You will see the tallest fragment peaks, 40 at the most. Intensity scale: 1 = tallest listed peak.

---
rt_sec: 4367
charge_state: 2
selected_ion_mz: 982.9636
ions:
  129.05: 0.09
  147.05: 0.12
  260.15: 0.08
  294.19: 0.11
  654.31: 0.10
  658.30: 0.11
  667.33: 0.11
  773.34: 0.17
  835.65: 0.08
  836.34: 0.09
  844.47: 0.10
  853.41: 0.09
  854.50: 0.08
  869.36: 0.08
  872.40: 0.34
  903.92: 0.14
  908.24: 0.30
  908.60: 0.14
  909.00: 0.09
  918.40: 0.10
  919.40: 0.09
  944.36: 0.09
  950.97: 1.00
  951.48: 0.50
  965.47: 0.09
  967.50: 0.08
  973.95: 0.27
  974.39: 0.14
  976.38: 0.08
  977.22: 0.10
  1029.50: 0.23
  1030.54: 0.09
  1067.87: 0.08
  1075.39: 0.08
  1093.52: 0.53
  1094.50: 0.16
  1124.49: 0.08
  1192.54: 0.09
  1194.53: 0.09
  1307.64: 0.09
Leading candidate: KEVEGDDVPESIMLEM[Oxidation]K (prob. 80%); alternatively KEVEGDDVPESIM[Oxidation]LEMK (prob. 15%)
Protein: Heterogeneous nuclear ribonucleoprotein U-like protein 2 (HNRNPUL2, Q1KMD3); Observed mass: 1963.913 Da
Peak labels under the best match: 147.05 y1, 294.19 y2, 667.33 y5, 1093.52 y9, 1192.54 y10, 1307.64 y11, 654.31 y11^2, 658.30 b6, 773.34 b7, 872.40 b8, 129.05 y1-18, 1075.39 y9-18, 951.48 b9-18, 973.95 p-18^2, 1094.50 y9 iso1

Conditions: Source organism: Homo sapiens. Digestion: trypsin. MS2 spectra: HCD, acquired on Orbitrap Fusion Lumos. MS2 resolution: low (0.5 m/z tolerance).